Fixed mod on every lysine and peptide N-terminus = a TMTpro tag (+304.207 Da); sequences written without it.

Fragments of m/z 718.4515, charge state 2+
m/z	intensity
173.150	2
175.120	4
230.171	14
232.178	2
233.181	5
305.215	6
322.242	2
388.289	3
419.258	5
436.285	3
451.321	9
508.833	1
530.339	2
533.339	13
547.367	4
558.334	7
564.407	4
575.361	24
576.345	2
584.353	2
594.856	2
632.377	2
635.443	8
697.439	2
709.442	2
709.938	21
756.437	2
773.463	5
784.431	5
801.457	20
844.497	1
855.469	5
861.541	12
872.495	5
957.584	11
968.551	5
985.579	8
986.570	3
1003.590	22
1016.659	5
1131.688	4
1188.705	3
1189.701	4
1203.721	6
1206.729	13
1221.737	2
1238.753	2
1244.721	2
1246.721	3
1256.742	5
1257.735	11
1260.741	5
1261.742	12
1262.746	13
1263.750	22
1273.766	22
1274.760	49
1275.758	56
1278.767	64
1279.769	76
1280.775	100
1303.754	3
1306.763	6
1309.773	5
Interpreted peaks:
| m/z | ion |
|---|---|
| 451.321 | y1 |
| 564.407 | y2 |
| 635.443 | y3 |
| 861.541 | y5 |
| 419.258 | b1 |
| 575.361 | b2 |
| 801.457 | b4 |
| 872.495 | b5 |
| 985.579 | b6 |
| 558.334 | b2-NH3 |
| 784.431 | b4-NH3 |
| 855.469 | b5-NH3 |
| 968.551 | b6-NH3 |
| 547.367 | a2 |
| 773.463 | a4 |
| 844.497 | a5 |
| 957.584 | a6 |
| 709.442 | p-H2O++ |
| 709.938 | p-NH3++ |
| 305.215 | whole tag |
Likeliest peptide: NRPEALK
Conf.: near certain, 99%
Modified residues: only the fixed ones
Precursor error: +5.6 ppm
Share of listed intensity explained: 22%
Organism: Mus musculus

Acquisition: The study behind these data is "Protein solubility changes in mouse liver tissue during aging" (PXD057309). Sample organism: Mus musculus. Sample details: run type: fraction series; material: liver; fraction: 40. Proteins were cut into peptides with trypsin. Data were collected with HCD fragmentation on Orbitrap Exploris 480.